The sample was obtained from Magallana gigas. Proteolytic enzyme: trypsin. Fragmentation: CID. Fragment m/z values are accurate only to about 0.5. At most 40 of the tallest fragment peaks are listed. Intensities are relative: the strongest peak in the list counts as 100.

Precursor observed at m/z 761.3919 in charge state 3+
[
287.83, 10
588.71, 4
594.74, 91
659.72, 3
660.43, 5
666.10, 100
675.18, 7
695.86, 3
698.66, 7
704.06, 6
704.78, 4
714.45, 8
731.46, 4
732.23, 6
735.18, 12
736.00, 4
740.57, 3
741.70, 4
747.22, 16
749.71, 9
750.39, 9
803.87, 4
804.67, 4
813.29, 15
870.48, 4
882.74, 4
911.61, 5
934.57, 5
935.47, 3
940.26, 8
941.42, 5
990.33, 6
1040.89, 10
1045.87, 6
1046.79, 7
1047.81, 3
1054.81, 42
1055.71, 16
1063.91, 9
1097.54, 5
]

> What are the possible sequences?
ATDVDRYIYLNALAERNER
Posterior probability: 0.99

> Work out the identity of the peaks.
mz,ion
287.83,y4^2
594.74,y14^3
666.10,y16^3 or y11-H2O^2
675.18,y11^2
731.46,y12^2
813.29,y13^2
870.48,y7-NH3
934.57,b8
935.47,b8 iso1
1054.81,b18^2
1097.54,b9

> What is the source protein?
Malic enzyme (A0A8W8JA78), residues 108 to 126; it is shared, with other genes numbering 1.